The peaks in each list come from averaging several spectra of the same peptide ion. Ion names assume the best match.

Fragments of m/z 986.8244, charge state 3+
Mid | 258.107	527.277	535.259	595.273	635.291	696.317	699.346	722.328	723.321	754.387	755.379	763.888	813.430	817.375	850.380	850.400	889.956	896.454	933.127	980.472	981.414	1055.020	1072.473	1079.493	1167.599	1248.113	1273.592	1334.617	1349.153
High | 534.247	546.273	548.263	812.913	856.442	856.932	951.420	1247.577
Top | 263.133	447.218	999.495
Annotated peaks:
263.133,y2
447.218,y4
534.247,y5
635.291,y6
722.328,y7
850.400,y8
951.420,y9
1079.493,y10
1247.577,y12
1334.617,y13
546.273,b5
999.495,b9
258.107,int EQ
527.277,int PSLTQ
535.259,y5 13C
Candidate: VALMMPEQVPSLTQVSPAQTQSTSPSPF
Probability: 90%
Explained intensity: 54%; Bonds covered: 12 of 27; Stretches of unproven order: V1-M5, P6-V9, P10-V15, P17-A18, P25-S26, P27-F28

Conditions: The sample analysed here came from Zea mays. Spectra were acquired by CID fragmentation.